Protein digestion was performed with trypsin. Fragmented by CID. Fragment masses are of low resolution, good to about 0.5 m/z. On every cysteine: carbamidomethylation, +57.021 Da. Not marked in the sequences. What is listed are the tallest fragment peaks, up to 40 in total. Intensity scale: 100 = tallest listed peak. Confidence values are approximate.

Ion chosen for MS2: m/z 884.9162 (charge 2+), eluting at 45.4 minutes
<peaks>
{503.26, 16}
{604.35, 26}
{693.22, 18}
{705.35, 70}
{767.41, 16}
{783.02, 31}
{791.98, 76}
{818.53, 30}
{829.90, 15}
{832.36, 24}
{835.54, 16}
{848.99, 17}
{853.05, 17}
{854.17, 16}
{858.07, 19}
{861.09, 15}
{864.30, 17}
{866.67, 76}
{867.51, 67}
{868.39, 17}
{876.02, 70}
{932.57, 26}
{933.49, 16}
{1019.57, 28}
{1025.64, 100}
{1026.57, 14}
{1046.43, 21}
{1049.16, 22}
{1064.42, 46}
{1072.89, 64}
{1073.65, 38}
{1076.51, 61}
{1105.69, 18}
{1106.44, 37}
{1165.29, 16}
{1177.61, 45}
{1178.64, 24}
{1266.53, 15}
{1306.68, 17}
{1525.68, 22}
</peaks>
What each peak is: 503.26 y(4), 604.35 y(5) +T, 705.35 y(6) +T, 818.53 y(7) +I, 932.57 y(8) +N, 1019.57 y(9) +S, 1076.51 y(10) +G, 1177.61 y(11) +T, 1306.68 y(12) +E, 791.98 y(14)²⁺ +M[Oxidation]E, 693.22 b(6), 1064.42 b(10), 1266.53 b(12) +TT, 832.36 y(15)-H2O²⁺, 1046.43 b(10)-H2O, 876.02 precursor-H2O²⁺, 933.49 y(8) isotope, 1178.64 y(11) isotope
Top candidate: SVM[Oxidation]EETGSNITTDQLK
How sure: 0.99
Competing matches: n/a
Mods: oxidation on M3; Chemical formula: C71H121N19O31S; Calculated monoisotopic mass: 1767.8197 Da; Mass error: -1.0 ppm; Intensity explained: 48%; Cleavages seen: 10 of 15